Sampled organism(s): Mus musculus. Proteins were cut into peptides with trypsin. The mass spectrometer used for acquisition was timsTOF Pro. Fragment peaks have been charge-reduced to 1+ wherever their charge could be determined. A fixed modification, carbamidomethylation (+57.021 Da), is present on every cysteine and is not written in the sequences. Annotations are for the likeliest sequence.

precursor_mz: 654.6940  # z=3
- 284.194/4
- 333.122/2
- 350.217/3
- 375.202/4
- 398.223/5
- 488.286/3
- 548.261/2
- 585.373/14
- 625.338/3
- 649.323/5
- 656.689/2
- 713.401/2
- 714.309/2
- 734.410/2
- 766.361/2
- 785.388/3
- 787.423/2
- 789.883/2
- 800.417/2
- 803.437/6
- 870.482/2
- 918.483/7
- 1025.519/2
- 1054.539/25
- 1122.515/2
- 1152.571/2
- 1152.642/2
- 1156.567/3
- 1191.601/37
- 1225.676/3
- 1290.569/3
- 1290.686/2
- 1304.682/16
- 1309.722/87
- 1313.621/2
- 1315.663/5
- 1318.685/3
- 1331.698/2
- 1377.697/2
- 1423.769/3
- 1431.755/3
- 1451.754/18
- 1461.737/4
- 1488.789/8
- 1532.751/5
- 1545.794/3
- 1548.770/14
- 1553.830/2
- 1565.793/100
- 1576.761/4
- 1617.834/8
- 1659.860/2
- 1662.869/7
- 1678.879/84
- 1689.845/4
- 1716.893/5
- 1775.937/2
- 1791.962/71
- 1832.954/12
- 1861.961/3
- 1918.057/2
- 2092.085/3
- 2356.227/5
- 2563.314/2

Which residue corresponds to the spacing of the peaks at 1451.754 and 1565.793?
The match is asparagine (N): gap 114.039, residue mass 114.043.

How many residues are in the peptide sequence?
16 residues in total.

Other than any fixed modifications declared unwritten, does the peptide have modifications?
Yes. The peptide carries the following: dioxidation on W11.

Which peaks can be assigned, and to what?
585.37 = y5, 803.44 = y6 +W(+31.99), 1054.54 = y8 +HN, 1191.60 = y9 +H, 1304.68 = y10 +I, 1451.75 = y11 +F, 1565.79 = y12 +N, 1678.88 = y13 +I, 1791.96 = y14 +L, 284.19 = b3 +GLL, 1377.70 = b11, 1548.77 = y12-NH3, 375.20 = INF internal, 488.29 = LINF internal

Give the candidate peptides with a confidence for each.
GLLINFIHHNW(+31.99)PSLLR
How sure: 0.90
Alternatives: -

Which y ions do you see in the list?
y5, y6, y8, y9, y10, y11, y12, y13 and y14.

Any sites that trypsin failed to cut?
Count: 0.

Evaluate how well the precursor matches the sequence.
That is an error of -1.7 ppm, since the calculated m/z is 654.6951.